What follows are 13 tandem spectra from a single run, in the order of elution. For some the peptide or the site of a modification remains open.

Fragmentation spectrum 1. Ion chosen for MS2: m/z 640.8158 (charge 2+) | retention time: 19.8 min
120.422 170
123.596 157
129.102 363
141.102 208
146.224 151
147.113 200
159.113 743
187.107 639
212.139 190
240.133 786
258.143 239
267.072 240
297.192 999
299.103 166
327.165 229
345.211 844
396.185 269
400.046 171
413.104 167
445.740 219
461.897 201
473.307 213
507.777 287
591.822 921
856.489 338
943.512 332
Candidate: S(ph)VASSQPAKPTK
Estimated probability: 75%
Other contenders: SVAS(ph)SQPAKPTK, 20%
The doubt is over which residue is modified.
Marked peaks (top candidate):
int. PAK	297.192
precursor-H3PO4++	591.822
y3+	345.211
b3-H3PO4+	240.133
y1-H2O+	129.102
y8+	856.489
y9+	943.512
y10++	507.777
b2+	267.072
int. VAS	258.143
b4-H3PO4+	327.165
y4+	473.307
y1+	147.113

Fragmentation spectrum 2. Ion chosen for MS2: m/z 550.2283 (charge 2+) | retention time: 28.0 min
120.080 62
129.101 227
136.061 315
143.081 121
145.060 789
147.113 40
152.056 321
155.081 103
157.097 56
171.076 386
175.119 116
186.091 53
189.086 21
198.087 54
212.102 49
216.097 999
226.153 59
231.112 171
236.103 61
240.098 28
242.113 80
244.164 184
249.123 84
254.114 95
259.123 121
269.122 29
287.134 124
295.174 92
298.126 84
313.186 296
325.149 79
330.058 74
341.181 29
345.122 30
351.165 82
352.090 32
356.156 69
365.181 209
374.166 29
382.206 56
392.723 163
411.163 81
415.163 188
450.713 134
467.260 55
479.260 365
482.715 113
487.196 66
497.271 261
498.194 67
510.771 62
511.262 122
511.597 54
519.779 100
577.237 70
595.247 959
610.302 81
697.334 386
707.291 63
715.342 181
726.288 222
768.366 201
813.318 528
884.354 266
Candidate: SGAASMPSS(ph)PK
Estimated probability: 99%
Marked peaks:
b3+	216.097
y5+	595.247
b2+	145.060
y7+	813.318
y3-H3PO4+	313.186
y8+	884.354
y5-H3PO4+	497.271
y1-H2O+	129.101
y6+	726.288
y2+	244.164
y7-H3PO4+	715.342
b4+	287.134
int. AA	143.081
y5++	298.126
y3+	411.163
y5-H2O+	577.237
b5-H2O+	356.156
y4+	498.194
b6-H2O+	487.196
y2-H2O+	226.153
b3-H2O+	198.087
y1+	147.113
int. PSS(ph)	352.090
b4-H2O+	269.122
b5+	374.166

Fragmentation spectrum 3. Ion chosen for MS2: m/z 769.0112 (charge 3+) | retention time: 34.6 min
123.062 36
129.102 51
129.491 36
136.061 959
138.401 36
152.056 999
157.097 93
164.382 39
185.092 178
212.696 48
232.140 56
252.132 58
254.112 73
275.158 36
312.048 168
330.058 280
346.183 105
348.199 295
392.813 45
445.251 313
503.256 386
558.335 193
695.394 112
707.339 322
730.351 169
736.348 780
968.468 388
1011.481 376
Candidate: SPSGSQRPSVS(ph)DDTEHLVNGR
Estimated probability: 30%
Other contenders: SPSGSQRPS(ph)VSDDTEHLVNGR, 25%; SPSGS(ph)QRPSVSDDTEHLVNGR, 25%; SPSGSQRPSVSDDT(ph)EHLVNGR, 10%
The doubt is over which residue is modified.
Marked peaks (top candidate):
precursor-H3PO4+++	736.348
y18-H3PO4++	968.468
y4+	445.251
y6++	348.199
y5+	558.335
b2+	185.092
y6+	695.394
y3+	346.183
a2+	157.097
b3-H2O+	254.112
y2+	232.140

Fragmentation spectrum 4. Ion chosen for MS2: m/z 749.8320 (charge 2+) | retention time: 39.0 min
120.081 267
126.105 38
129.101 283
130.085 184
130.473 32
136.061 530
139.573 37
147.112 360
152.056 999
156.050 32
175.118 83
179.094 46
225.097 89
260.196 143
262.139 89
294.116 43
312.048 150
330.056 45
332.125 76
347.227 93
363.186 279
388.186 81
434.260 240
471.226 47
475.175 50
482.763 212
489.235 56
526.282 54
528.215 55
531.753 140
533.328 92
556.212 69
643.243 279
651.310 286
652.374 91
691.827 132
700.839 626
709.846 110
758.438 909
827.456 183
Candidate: DSFSHS(ph)PGAVSSLK
Estimated probability: 99%
Marked peaks:
y8+	758.438
precursor-H3PO4++	700.839
y1+	147.112
y1-H2O+	129.101
b6-H3PO4+	643.243
imm(F)	120.081
y4+	434.260
y10-H3PO4++	482.763
y1-NH3+	130.085
y9-H3PO4+	827.456
y2+	260.196
y10++	531.753
y3+	347.227
y5+	533.328
int. SH	225.097
b3-H2O+	332.125
b5-H2O+	556.212
y11-H3PO4++	526.282

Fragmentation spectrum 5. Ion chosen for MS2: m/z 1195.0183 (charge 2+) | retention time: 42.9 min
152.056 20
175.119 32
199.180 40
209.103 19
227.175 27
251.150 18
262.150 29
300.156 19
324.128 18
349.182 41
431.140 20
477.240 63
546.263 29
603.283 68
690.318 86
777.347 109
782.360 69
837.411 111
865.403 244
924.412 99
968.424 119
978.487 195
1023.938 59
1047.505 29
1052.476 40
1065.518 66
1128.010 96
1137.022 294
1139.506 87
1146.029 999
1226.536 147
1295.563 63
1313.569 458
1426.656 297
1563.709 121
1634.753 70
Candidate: LLEGEDAHLSSSQFSSGS(ph)QSSR
Estimated probability: 95%
Marked peaks:
precursor-H3PO4++	1146.029
y13-H3PO4+	1313.569
y14-H3PO4+	1426.656
b8+	865.403
b9+	978.487
y12-H3PO4+	1226.536
y15-H3PO4+	1563.709
y19-H3PO4++	968.424
a8+	837.411
y8-H3PO4+	777.347
y9-H3PO4+	924.412
y11-H3PO4+	1139.506
y7-H3PO4+	690.318
y16-H3PO4+	1634.753
y15-H3PO4++	782.360
y6-H3PO4+	603.283
b10+	1065.518
y4+	477.240
y3+	349.182
a2+	199.180
y10-H3PO4+	1052.476
y1+	175.119
y5-H3PO4+	546.263
b10-H2O+	1047.505
y2+	262.150
b2+	227.175
int. EGED	431.140
int. LEG	300.156
int. AH	209.103
int. DAH	324.128
int. HL	251.150

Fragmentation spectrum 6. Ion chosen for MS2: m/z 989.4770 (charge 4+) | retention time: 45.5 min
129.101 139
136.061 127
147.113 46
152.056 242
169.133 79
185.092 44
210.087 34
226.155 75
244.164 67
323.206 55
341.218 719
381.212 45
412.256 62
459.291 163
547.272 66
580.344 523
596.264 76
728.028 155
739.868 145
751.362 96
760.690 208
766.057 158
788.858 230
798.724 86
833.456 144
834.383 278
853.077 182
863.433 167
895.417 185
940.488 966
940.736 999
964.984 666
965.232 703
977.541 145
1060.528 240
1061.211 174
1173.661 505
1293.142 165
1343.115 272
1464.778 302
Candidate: LS(ph)RGS(ph)IDREDGSLQGPIGNQHIYQPVGKPDPAAPPK
Estimated probability: 60%
Other contenders: LS(ph)RGSIDREDGS(ph)LQGPIGNQHIYQPVGKPDPAAPPK, 15%; LSRGS(ph)IDREDGS(ph)LQGPIGNQHIYQPVGKPDPAAPPK, 15%
The doubt is over which residue is modified.
Marked peaks (top candidate):
y3+	341.218
precursor-H3PO4++++ iso1	965.232
precursor-H3PO4++++	964.984
y6+	580.344
y12+	1173.661
y14+	1464.778
b14-H3PO4++	788.858
y30+++	1061.211
y10+	977.541
y1-H2O+	129.101
b10-H3PO4++	596.264
y2-H2O+	226.155
y2+	244.164
y4+	412.256
y3-H2O+	323.206
y1+	147.113

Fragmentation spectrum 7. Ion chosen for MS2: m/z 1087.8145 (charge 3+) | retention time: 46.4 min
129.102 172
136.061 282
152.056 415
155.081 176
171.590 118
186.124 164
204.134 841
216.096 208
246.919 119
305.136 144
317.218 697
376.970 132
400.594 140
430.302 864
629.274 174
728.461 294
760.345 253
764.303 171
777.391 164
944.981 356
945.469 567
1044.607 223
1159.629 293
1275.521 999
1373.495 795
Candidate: SQQS(ph)SGRTSGSDDPGIC(cam)SNTDSTQAQVLLGK
Estimated probability: 25%
Other contenders: SQQSS(ph)GRTSGSDDPGIC(cam)SNTDSTQAQVLLGK, 20%; SQQSSGRTSGS(ph)DDPGIC(cam)SNTDSTQAQVLLGK, 15%; SQQSSGRTS(ph)GSDDPGIC(cam)SNTDSTQAQVLLGK, 15%
The doubt is over which residue is modified.
Marked peaks (top candidate):
b13-H3PO4+	1275.521
y4+	430.302
y2+	204.134
b13+	1373.495
y3+	317.218
y18++	944.981
y7+	728.461
y11+	1159.629
y10+	1044.607
b2+	216.096
int. PG	155.081
int. PGIC(cam)SN	629.274
y1-H2O+	129.102
y2-H2O+	186.124

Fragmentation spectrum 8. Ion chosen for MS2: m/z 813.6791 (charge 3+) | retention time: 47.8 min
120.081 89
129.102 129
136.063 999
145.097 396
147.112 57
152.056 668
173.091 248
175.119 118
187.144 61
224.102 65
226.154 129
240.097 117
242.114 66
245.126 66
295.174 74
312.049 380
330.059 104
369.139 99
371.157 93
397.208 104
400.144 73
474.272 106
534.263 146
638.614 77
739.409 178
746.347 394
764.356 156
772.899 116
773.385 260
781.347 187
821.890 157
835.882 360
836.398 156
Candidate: TAS(ph)ESNVYLNSFHYPDHSYK
Estimated probability: 50%
Other contenders: TASES(ph)NVYLNSFHYPDHSYK, 25%; TASESNVYLNS(ph)FHYPDHSYK, 5%
The doubt is over which residue is modified.
Marked peaks (top candidate):
a2+	145.097
y6+	746.347
y13++	835.882
b2+	173.091
y4+	534.263
y1-H2O+	129.102
y3+	397.208
b4-H3PO4+	371.157
imm(F)	120.081
b3-H3PO4+	242.114
y1+	147.112

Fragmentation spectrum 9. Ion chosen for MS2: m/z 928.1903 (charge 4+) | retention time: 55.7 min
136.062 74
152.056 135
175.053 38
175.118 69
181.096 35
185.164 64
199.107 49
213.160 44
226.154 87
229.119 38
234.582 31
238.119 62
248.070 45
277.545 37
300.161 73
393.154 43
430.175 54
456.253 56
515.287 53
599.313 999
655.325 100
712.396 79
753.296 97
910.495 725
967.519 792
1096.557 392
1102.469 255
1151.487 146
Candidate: SC(cam)LS(ph)PKPPQGQEQQGQEDEVVLVEGPTLPETPR
Estimated probability: 85%
Marked peaks:
y5+	599.313
y9+	967.519
y8+	910.495
y10+	1096.557
b6-H3PO4+	655.325
b6+	753.296
int. PK	226.154
y6+	712.396
y5++	300.161
y1+	175.118
int. VL-CO	185.164
b4-H3PO4+	430.175
int. PT	199.107
b2+	248.070
int. VL	213.160
int. S(ph)PK	393.154
int. EV	229.119
int. PT-H2O	181.096

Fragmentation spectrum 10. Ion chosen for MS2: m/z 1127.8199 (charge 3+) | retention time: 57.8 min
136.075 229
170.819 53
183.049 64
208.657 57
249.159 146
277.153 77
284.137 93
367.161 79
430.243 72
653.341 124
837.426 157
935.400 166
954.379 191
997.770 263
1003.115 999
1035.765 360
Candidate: LYPPGDEEEAELADSSGLYHEGSPSPGS(ph)PWK
Estimated probability: 55%
Marked peaks:
y29+++	1035.765
imm(Y)	136.075
y8+	935.400
y8-H3PO4+	837.426
a2+	249.159
y6-H3PO4+	653.341
y6-H2O++	367.161
b2+	277.153
y3+	430.243

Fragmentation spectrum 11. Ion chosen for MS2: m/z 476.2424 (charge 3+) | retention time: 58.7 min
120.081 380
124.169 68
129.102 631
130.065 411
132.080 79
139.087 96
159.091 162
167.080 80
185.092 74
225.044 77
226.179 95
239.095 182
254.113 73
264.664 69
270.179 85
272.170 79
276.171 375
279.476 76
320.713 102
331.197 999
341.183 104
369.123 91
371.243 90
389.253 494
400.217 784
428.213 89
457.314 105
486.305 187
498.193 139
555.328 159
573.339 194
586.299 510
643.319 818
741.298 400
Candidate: FKIPSLGWS(ph)PSK
Estimated probability: 98%
Marked peaks:
y3+	331.197
y6-H3PO4+	643.319
y4-H3PO4+	400.217
y1-H2O+	129.102
y5-H3PO4+	586.299
b3+	389.253
y6+	741.298
imm(F)	120.081
b2+	276.171
b5+	573.339
b4+	486.305
imm(W)	159.091
b5-H2O+	555.328
y4+	498.193
b3-H2O+	371.243
int. PS-H2O	167.080
int. PS	185.092

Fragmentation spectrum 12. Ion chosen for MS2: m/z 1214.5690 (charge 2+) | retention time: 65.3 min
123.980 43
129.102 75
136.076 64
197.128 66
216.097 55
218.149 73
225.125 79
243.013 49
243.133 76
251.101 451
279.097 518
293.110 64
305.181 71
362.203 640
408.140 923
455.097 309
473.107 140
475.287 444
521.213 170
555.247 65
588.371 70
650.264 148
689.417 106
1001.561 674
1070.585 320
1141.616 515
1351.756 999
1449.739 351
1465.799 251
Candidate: DYEIESQNPLAS(ph)PTNTLLGSAK
Estimated probability: 99%
Marked peaks:
y14-H3PO4+	1351.756
b3+	408.140
y10+	1001.561
y4+	362.203
b2+	279.097
y12-H3PO4+	1141.616
a2+	251.101
y5+	475.287
y14+	1449.739
y11-H3PO4+	1070.585
y15-H3PO4+	1465.799
b5+	650.264
y7+	689.417
int. EI-H2O	225.125
int. EI	243.133
y1-H2O+	129.102
y2+	218.149
y3+	305.181
y6+	588.371
imm(Y)	136.076
int. YE	293.110
int. SQ	216.097

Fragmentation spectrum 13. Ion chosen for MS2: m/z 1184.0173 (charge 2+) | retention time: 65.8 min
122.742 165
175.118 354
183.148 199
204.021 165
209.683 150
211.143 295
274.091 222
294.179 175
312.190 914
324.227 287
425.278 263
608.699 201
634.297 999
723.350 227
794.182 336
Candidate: no peptide assigned

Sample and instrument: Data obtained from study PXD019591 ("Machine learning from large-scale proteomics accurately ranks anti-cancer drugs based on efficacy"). Origin (species): Homo sapiens. Urea lysis, trypsin digestion, Oasis HLB desalting, TiO2 phosphopeptide enrichment; LC-MS/MS on Dionex UltiMate 3000 with Q Exactive Plus, 60 min gradient, data-dependent HCD acquisition. Recorded for this sample: material: cancer cell line. Enzyme used for proteolysis: trypsin. Acquired on Q Exactive Plus.